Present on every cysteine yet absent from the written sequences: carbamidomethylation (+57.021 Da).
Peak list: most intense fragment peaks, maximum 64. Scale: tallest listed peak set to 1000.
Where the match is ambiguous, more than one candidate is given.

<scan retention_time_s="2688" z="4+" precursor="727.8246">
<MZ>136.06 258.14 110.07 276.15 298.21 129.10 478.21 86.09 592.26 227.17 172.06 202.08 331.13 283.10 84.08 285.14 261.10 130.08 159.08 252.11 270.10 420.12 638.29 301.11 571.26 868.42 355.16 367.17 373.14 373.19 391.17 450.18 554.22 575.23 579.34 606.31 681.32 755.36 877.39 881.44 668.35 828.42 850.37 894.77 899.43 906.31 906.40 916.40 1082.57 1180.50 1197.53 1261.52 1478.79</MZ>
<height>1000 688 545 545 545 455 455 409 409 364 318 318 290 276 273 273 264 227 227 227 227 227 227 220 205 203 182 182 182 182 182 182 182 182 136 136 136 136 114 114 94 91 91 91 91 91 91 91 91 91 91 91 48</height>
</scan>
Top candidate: DGQGNVLSGDAWVHNSENCYINSDEK, 0.90
Modifications: only the fixed ones
Share of listed intensity explained: 41%
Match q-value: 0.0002
Identified fragments: imm(K-NH3) at 84.08, imm(L/I) at 86.09, imm(H) at 110.07, y2-H2O at 258.14, y2 at 276.15, b3-H2O at 283.10, b3 at 301.11, internal NSE at 331.13, y3 at 391.17, y4 at 478.21, b6-NH3 at 554.22, b6 at 571.26, y5-NH3 at 575.23, y5 at 592.26, b9 at 828.42, y7-H2O at 850.37, y7 at 868.42

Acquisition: The protease used was trypsin.